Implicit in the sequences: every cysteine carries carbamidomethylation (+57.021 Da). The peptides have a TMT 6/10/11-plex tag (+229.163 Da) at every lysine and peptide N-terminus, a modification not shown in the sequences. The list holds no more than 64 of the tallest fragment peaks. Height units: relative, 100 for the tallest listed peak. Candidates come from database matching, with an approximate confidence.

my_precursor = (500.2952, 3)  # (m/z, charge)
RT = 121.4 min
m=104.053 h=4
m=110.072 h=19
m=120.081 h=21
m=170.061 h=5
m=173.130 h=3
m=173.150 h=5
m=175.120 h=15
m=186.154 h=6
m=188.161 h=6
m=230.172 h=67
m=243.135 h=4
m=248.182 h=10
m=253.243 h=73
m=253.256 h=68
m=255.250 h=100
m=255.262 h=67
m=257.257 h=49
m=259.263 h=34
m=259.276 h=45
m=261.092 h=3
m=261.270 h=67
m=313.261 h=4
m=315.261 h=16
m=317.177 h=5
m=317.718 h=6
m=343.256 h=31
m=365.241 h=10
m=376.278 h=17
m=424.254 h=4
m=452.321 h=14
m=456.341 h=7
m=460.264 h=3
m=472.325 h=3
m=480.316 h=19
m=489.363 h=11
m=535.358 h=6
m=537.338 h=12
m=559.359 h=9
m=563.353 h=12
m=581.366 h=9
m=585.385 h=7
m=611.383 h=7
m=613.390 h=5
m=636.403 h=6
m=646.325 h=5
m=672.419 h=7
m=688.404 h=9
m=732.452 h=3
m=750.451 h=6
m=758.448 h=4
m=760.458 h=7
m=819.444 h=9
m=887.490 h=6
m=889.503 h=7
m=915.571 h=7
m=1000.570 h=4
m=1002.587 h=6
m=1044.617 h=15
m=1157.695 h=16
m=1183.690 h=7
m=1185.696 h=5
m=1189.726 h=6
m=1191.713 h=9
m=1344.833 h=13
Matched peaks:
230.172,whole tag
343.256,b1
480.316,b2
110.072,immonium H
315.261,a1
175.120,y1
452.321,a2
563.353,b3-H2O
688.404,y6
559.359,y5
581.366,b3
819.444,y7
104.053,immonium M
472.325,y4
Peptide: LHTVMESLALR
Match probability: 99%
Error: +6.5 ppm | Explained intensity: 23% | From protein: NUP160 C-terminal TPR domain-containing protein (MGAL_10B092135, A0A8B6EZZ9) | Position in protein: 41-51 | Order not fixed by the main ion series: L8-L10

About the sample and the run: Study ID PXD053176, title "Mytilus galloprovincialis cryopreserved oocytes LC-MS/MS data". Species of origin: Mytilus galloprovincialis. The sample: material: oocytes; multiplexed conditions: seawater control, DMSO 1.5 M, ethylene glycol 1.5 M, each cryoprotectant with flash freezing or monitored slow freezing; fraction: 8. The protein sample was treated with trypsin for digestion. Run on LTQ Orbitrap Elite.